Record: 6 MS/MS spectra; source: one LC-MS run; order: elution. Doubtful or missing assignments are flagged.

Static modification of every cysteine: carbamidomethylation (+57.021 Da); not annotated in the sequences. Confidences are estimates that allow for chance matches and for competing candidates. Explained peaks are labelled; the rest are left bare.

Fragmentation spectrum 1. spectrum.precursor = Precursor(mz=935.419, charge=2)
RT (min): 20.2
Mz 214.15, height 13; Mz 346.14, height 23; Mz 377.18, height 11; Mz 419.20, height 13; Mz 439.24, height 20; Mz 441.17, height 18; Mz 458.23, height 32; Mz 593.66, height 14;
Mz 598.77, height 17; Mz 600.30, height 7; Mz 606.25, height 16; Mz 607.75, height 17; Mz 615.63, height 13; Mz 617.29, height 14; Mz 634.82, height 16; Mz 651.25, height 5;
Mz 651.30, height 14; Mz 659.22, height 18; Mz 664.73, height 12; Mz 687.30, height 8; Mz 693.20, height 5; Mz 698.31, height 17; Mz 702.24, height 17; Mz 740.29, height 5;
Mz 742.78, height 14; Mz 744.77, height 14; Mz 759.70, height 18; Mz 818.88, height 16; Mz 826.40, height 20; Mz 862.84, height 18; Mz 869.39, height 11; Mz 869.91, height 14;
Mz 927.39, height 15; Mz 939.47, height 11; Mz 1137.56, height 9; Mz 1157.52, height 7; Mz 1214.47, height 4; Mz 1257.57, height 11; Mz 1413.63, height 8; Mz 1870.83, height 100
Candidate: unassigned
Precursor neutral mass: 1868.823 Da

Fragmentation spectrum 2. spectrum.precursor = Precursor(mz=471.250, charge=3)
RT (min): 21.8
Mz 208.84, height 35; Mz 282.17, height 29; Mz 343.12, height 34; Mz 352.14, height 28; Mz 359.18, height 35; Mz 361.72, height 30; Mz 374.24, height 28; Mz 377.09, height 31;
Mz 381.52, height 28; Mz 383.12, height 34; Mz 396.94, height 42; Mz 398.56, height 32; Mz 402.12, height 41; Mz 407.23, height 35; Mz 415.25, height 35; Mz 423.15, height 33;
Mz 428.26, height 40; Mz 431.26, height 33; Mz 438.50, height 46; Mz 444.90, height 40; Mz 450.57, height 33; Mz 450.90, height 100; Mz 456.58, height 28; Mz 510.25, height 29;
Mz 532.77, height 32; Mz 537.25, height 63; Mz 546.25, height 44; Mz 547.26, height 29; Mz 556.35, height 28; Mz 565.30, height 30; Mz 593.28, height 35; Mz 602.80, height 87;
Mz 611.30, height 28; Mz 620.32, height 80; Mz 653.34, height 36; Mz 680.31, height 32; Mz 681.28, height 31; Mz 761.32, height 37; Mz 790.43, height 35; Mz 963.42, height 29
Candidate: none found
Precursor neutral mass: 1410.728 Da

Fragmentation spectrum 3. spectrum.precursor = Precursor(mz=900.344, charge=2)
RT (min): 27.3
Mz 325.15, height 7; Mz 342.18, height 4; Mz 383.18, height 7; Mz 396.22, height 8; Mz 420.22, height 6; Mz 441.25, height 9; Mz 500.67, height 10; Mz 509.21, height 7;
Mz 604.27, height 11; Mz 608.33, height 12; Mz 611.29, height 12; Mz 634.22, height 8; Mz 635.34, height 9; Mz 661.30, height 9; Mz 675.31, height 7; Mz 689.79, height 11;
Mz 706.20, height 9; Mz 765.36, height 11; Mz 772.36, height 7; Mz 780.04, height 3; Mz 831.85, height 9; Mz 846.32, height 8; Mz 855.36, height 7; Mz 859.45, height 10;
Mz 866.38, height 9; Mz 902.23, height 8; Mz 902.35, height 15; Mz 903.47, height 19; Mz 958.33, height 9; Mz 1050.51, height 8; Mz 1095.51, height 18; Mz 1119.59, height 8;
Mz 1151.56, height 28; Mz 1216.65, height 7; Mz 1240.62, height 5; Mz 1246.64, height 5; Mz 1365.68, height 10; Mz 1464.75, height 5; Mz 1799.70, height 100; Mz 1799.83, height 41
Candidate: unassigned
Precursor neutral mass: 1798.673 Da

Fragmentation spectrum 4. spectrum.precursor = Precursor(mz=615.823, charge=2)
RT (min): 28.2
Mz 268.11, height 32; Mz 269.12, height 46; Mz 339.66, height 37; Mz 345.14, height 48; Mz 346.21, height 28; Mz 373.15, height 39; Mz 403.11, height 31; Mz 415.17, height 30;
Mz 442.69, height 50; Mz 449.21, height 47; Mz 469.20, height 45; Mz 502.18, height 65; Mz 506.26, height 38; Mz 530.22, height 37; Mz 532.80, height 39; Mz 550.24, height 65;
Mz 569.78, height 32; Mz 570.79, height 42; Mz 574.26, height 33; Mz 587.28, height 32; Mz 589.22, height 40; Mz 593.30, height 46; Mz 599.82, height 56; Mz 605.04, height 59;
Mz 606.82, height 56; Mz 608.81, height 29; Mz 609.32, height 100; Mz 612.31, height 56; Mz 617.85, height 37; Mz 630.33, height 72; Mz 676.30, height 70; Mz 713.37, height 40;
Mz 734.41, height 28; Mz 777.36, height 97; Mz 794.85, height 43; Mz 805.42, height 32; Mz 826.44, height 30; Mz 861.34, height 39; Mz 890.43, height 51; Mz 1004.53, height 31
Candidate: not identified
Precursor neutral mass: 1229.631 Da

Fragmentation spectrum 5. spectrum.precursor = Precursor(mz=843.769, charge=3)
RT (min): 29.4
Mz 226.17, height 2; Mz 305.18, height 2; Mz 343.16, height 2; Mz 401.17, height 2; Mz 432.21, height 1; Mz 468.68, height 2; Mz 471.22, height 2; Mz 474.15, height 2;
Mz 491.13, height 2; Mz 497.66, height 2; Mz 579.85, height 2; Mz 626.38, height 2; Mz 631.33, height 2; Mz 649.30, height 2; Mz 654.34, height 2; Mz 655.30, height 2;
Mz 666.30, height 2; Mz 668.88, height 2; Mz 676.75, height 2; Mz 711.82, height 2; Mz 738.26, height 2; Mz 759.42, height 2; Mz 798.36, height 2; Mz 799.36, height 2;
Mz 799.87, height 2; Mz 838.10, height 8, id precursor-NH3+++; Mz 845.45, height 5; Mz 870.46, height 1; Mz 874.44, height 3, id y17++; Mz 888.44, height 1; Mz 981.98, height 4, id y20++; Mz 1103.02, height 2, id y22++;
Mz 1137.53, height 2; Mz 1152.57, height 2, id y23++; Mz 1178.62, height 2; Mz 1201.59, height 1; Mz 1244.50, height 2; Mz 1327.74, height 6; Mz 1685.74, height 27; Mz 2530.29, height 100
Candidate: KPVLEGASGSACEGMLSGRPTVVAR
Chance of being right: 0.60
Also possible: none in contention
Precursor neutral mass: 2528.285 Da

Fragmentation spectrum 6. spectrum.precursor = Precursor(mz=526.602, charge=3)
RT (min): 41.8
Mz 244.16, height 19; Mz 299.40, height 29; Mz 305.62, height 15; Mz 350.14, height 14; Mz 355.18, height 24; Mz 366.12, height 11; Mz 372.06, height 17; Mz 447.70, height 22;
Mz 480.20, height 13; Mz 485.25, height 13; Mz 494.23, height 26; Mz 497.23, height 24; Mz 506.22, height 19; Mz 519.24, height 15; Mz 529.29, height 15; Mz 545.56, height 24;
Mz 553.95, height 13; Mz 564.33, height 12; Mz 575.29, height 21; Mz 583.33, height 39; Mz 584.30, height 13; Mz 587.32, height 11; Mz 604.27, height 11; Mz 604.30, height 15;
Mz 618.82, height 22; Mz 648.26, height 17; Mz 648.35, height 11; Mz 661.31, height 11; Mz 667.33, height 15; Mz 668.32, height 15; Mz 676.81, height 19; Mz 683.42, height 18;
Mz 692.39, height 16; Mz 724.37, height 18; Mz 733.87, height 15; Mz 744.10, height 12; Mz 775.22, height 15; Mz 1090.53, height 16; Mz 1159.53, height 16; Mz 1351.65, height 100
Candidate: not identified
Precursor neutral mass: 1576.784 Da

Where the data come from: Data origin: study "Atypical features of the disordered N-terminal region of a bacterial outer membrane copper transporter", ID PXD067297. Taxonomy: Caulobacter vibrioides NA1000. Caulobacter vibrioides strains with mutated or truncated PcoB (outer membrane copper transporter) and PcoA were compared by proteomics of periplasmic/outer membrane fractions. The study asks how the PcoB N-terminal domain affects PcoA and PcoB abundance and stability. The sample: strain: NA1000; medium: PYE. The digesting enzyme was trypsin. The data come from timsTOF Pro.